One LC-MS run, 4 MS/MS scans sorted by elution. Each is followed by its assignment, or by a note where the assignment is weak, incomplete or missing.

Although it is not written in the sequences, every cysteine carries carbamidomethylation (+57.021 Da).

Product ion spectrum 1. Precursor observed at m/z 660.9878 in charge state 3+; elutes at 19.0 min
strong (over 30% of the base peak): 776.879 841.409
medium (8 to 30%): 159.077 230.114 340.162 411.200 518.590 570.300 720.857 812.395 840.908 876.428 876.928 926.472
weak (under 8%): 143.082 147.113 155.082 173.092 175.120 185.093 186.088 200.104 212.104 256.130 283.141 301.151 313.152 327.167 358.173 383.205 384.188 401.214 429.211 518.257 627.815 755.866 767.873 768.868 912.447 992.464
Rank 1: TGAAGAP(ox)GQDGRP(ox)GPP(ox)GSVGAR
Certainty: doubtful, 35%
Interpreted peaks: y16^2 (776.879), y18^2 isotope (841.409), b2 (159.077), y19^2 isotope (876.928), y18^2 (840.908), b3 (230.114), y19^2 (876.428), y12^2 (570.300), y17^2 (812.395), b6-H2O (411.200), y10 (926.472), b5-H2O (340.162), b6 (429.211), y1 (175.120), b4-H2O (283.141), internal AP(ox) (185.093), b4 (301.151), internal AGAP(ox) (313.152), b5 (358.173), a6 (401.214), b3-H2O (212.104), internal GQ (186.088), internal GAA (200.104), internal AA (143.082), y16-H2O^2 (767.873), internal GP (155.082), y13^2 (627.815)

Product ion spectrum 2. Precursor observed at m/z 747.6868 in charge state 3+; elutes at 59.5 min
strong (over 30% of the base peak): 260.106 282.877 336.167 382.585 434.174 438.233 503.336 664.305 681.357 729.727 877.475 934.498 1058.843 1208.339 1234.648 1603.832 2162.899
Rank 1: ESSSRFQDSGPQ(deam)GPVGSVYQK
Certainty: doubtful, 30%
Other possibilities: ESSSRFQ(deam)DSGPQGPVGSVYQK (doubtful, 15%); ESSSRFQDSGPQGPVGSVYQK isolated at M+1 (doubtful, 15%)
Interpreted peaks under the best match: y9 (934.498), y3 (438.233), y8 (877.475), y6 (681.357)

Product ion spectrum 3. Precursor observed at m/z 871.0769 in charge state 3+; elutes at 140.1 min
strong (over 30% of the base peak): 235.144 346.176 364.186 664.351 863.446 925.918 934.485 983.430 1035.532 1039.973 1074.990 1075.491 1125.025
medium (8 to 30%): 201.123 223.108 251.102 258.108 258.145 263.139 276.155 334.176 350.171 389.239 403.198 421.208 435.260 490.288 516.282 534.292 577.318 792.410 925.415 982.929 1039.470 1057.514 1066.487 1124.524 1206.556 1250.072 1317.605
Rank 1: LSYVALDFEQEMQTAAQSSTLEK + a sodium ion in place of a proton (+21.982 Da) (site open)
Certainty: fairly confident, 90%
Interpreted peaks: b3-H2O (346.176), y17^2 isotope (983.430), y18^2 isotope (1039.973), internal YV-CO (235.144), y8 (863.446), y19^2 (1074.990), y20^2 isotope (1125.025), y16^2 isotope (925.918), y6 (664.351), y10 (1035.532), b3 (364.186), y9 (934.485), y18^2 (1039.470), y17^2 (982.929), b11 (1317.605), b2 (201.123), y2 (276.155), internal SYV (350.171), y3 (389.239), internal YV (263.139), y16^2 (925.415), internal SYVA (421.208), y2-H2O (258.145), y7 (792.410), internal SY-CO (223.108), internal SY (251.102), y5 (577.318), b5 (534.292), y20^2 (1124.524), y4 (490.288), internal EQ (258.108), b5-H2O (516.282), internal YVA (334.176)

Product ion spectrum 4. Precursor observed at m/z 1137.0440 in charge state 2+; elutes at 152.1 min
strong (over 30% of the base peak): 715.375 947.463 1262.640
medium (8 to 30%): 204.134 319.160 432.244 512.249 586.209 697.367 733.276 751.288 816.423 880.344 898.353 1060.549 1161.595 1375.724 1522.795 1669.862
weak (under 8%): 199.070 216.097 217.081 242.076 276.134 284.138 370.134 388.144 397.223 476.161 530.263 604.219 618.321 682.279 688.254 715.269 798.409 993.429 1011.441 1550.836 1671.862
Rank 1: DTN(deam)GSQFFITTIMTPWLDGK
Certainty: doubtful, 35%
Other possibilities: DTNGSQ(deam)FFITTIMTPWLDGK (doubtful, 5%)
Interpreted peaks under the best match: y6 (715.375), y11 (1262.640), y8 (947.463), y7 (816.423), y13 (1522.795), internal PWLD (512.249), y10 (1161.595), y4 (432.244), y12 (1375.724), y2 (204.134), y3 (319.160), y9 (1060.549), y6-H2O (697.367), b8-H2O (880.344), y14 (1669.862), b7 (751.288), b7-H2O (733.276), b8 (898.353), b6-H2O (586.209), internal PW (284.138), y5 (618.321), b9 (1011.441), internal SQ (216.097), b6 (604.219), b9-H2O (993.429), y7-H2O (798.409), b5 (476.161), b2-H2O (199.070), internal N(deam)GSQ (388.144), internal QF (276.134), internal PWL (397.223), b2 (217.081)

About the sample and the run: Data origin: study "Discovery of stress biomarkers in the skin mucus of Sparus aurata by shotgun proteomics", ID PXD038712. Biological source: Sparus aurata. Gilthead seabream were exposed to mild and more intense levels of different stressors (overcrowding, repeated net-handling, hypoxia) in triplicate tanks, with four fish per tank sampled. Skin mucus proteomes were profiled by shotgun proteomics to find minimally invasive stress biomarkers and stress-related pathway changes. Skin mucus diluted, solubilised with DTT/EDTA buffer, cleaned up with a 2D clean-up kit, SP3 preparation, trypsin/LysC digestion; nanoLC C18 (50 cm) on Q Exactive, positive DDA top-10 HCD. Sample conditions: material: skin mucus; treatment: hypoxia. Digested with trypsin. MS used: Q Exactive.